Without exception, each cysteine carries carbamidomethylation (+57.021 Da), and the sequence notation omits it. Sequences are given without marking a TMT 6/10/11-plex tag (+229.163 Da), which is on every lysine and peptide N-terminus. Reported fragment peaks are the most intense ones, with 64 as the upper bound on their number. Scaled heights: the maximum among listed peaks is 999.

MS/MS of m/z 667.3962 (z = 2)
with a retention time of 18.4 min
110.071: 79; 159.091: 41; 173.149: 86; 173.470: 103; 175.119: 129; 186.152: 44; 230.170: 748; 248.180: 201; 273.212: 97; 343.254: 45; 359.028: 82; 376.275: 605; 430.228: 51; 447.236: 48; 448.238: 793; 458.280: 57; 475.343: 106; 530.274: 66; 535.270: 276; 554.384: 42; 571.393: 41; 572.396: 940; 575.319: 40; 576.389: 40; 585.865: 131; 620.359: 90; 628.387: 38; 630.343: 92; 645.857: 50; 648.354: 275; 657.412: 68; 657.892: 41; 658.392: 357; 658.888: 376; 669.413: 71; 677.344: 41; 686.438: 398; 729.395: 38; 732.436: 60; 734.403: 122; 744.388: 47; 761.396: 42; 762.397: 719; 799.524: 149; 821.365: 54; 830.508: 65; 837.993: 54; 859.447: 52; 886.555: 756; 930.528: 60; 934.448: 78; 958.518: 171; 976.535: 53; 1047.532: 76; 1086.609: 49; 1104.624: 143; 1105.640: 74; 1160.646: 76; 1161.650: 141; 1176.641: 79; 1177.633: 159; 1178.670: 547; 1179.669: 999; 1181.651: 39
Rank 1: W[+31.9898]SLNPVK
Reliability: 90%
Could also be: none in contention
Mass error: -2.2 ppm
Protein: Peptide transporter-like protein (CTHT_0062400, G0SE47)
Location: 317-323
Measured neutral mass: 1332.778 Da
Residues the ladder does not order: none
Explained peaks:
110.071: 79 [?]; 159.091: 41 [imm W]; 173.149: 86 [?]; 173.470: 103 [?]; 175.119: 129 [?]; 186.152: 44 [?]; 230.170: 748 [whole tag]; 248.180: 201 [?]; 273.212: 97 [?]; 343.254: 45 [?]; 359.028: 82 [?]; 376.275: 605 [y1]; 430.228: 51 [?]; 447.236: 48 [?]; 448.238: 793 [b1]; 458.280: 57 [?]; 475.343: 106 [y2]; 530.274: 66 [?]; 535.270: 276 [b2]; 554.384: 42 [y3-H2O]; 571.393: 41 [?]; 572.396: 940 [y3]; 575.319: 40 [?]; 576.389: 40 [?]; 585.865: 131 [?]; 620.359: 90 [a3]; 628.387: 38 [?]; 630.343: 92 [b3-H2O]; 645.857: 50 [?]; 648.354: 275 [b3]; 657.412: 68 [?]; 657.892: 41 [?]; 658.392: 357 [parent-H2O++]; 658.888: 376 [parent-NH3++]; 669.413: 71 [y4-NH3]; 677.344: 41 [?]; 686.438: 398 [y4]; 729.395: 38 [?]; 732.436: 60 [?]; 734.403: 122 [a4]; 744.388: 47 [b4-H2O]; 761.396: 42 [?]; 762.397: 719 [b4]; 799.524: 149 [y5]; 821.365: 54 [?]; 830.508: 65 [?]; 837.993: 54 [?]; 859.447: 52 [b5]; 886.555: 756 [y6]; 930.528: 60 [a6]; 934.448: 78 [?]; 958.518: 171 [b6]; 976.535: 53 [?]; 1047.532: 76 [?]; 1086.609: 49 [?]; 1104.624: 143 [?]; 1105.640: 74 [?]; 1160.646: 76 [?]; 1161.650: 141 [?]; 1176.641: 79 [?]; 1177.633: 159 [?]; 1178.670: 547 [?]; 1179.669: 999 [?]; 1181.651: 39 [?]

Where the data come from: The biological material was derived from Thermochaetoides thermophila. The sample: strain: CGMCC 3.17990; material: mycelium; medium: CCM medium; time: 3 days growth; temperature: 30, 50 and 55 °C mixed in one TMT set; fraction: 3. The proteins underwent trypsin digestion. Precursors were fragmented using HCD; instrument: Q Exactive Plus.